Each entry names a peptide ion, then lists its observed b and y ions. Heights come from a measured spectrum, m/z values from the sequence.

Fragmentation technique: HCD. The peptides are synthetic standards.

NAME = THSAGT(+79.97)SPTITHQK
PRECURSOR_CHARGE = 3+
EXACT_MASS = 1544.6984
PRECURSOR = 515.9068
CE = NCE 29
mass	intensity	label
147.1128	0.19	y1
239.1139	1.00	b2
275.1714	0.25	y2
313.6847	0.10	y5²⁺
326.1459	0.13	b3
397.1830	0.13	b4
412.2303	0.21	y3
412.7349	0.71	y7²⁺
454.2045	0.13	b5
456.2509	0.08	y8²⁺
513.2780	0.78	y4
626.3621	0.66	y5
654.3032	0.09	y12²⁺
727.4097	0.61	y6
824.4625	0.52	y7

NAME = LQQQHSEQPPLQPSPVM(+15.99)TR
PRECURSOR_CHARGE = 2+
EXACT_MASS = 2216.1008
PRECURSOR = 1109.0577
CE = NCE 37
mass	intensity	label
175.1190	0.35	y1
242.1499	0.87	b2
276.1666	0.17	y2
370.2085	0.57	b3
423.2020	0.09	y3
498.2671	0.39	b4
619.3232	0.26	y5
619.8317	0.13	y11²⁺
635.3260	0.65	b5
722.3580	0.70	b6
803.4080	0.83	y7
851.4006	0.78	b7
860.4278	0.04	y15²⁺
931.4666	0.22	y8
979.4592	1.00	b8
1076.5120	0.09	b9
1141.6034	0.22	y10
1238.6561	0.87	y11
1366.7147	0.13	y12
1414.7074	0.17	b12
1582.7894	0.13	y14
1719.8483	0.04	y15

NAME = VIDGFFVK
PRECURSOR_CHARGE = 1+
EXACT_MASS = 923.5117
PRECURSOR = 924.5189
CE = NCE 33
mass	intensity	label
147.1128	0.36	y1
213.1598	0.20	b2
246.1812	0.42	y2
328.1867	0.16	b3
385.2082	0.38	b4
393.2496	1.00	y3
532.2766	0.52	b5
540.3181	0.25	y4
597.3395	0.95	y5
679.3450	0.40	b6
712.3665	0.64	y6
778.4134	0.07	b7
825.4505	0.13	y7

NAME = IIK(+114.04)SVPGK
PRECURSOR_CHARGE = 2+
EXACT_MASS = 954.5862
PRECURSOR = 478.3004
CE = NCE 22
mass	intensity	label
147.1128	0.04	y1
204.1343	0.07	y2
227.1754	0.35	b2
301.1870	0.77	y3
365.2163	0.21	y6²⁺
400.2554	0.05	y4
421.7584	0.31	y7²⁺
469.3133	0.23	b3
487.2875	0.34	y5
556.3453	0.02	b4
655.4138	0.35	b5
729.4254	1.00	y6
752.4665	0.03	b6
809.4880	0.03	b7
842.5094	0.13	y7